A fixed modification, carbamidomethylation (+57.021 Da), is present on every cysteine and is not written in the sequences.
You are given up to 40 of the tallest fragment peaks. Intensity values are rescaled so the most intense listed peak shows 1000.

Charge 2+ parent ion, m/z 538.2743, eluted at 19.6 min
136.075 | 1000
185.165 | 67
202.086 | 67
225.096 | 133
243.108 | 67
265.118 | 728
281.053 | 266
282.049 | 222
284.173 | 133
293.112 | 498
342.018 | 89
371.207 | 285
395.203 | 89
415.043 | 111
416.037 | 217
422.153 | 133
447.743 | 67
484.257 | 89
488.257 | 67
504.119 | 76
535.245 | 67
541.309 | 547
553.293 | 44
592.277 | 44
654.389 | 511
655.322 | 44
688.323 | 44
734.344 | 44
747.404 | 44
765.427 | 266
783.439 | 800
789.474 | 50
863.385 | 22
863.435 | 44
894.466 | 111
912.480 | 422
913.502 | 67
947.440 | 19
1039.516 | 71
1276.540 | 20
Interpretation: YEELGLSHK (0.99)
Modified residues: none | Molecular formula: C48H74N12O16 | Intensity explained: 74% | Bonds covered: 6 of 8 | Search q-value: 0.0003 | Protein match: Myosin-9 isoform X1 (LOC101513296, A0A3Q7YFX4) | Observed mass: 1074.534 Da | Residues the ladder does not order: G5-L6, H8-K9
Fragment ions:
m/z 136.075: Y immonium
m/z 265.118: a2
m/z 284.173: y2
m/z 293.112: b2
m/z 371.207: y3
m/z 395.203: int GLSH
m/z 422.153: b3
m/z 447.743: y8-H2O²⁺
m/z 535.245: b4
m/z 541.309: y5
m/z 654.389: y6
m/z 765.427: y7-H2O
m/z 783.439: y7
m/z 894.466: y8-H2O
m/z 912.480: y8

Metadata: This one is from Cicer arietinum. Phosphoproteome study of chickpea seeds across three sequential developmental phases (nutrient synthesis, accumulation and utilization), spanning the photoheterotrophic developing seed to mature and germinating seeds. TiO2-enriched phosphopeptides from each phase were analysed in triplicate. Digestion was done with trypsin. Acquired on TripleTOF 6600.